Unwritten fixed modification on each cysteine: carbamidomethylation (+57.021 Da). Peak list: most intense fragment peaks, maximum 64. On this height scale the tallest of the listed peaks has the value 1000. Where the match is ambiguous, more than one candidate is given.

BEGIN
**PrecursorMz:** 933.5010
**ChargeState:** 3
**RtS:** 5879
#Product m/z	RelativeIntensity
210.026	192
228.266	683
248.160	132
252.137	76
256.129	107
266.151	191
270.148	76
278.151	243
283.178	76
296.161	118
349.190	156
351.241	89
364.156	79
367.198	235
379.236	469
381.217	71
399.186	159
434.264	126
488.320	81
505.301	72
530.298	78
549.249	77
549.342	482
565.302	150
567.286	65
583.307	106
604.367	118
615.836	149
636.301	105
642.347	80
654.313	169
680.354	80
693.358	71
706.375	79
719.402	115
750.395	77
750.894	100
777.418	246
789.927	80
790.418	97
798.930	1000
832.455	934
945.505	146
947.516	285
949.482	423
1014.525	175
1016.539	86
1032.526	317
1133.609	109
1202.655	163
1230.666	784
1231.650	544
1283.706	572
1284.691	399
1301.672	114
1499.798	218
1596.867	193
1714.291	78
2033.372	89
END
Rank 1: VAPPAIPTEAPASPPTAPAITEDVASVTK (confidence 90%)
Elemental formula: C125H204N30O42; Error: +2.2 ppm; Bonds covered: 12 of 28; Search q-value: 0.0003; Stretches of unproven order: V1-I6, P7-A10, P11-S13, P15-A17, A19-I20, T21-E22, S26-V27, T28-K29
Fragment ions: y2 +TK at 248.160; y4 +SV at 434.264; y5 +A at 505.301; y6 +V at 604.367; y7 +D at 719.402; y9 +TE at 949.482; y11 +AI at 1133.609; y12 +P at 1230.666; y12^2+ at 615.836; y15 +PTA at 1499.798; y15^2+ at 750.395; y16 +P at 1596.867; y16^2+ at 798.930; b6 at 549.342; b10 at 947.516; b13 +PAS at 1202.655; y13-H2O at 1283.706; y13-NH3 at 1284.691; y13-H2O^2+ at 642.347; y14-NH3^2+ at 693.358; y16-H2O^2+ at 789.927; y16-NH3^2+ at 790.418; internal PTA-H2O at 252.137; internal PAS at 256.129; internal APP at 266.151; internal PTA at 270.148; internal PPT-H2O at 278.151; internal PPT at 296.161; internal PPTA at 367.198; internal PPAI at 379.236; internal PTEA at 399.186; y15^2+ 13C at 750.894

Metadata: Sample from Temnothorax nylanderi. Protein digestion was performed with trypsin. How were the spectra acquired? On Q Exactive HF, using HCD.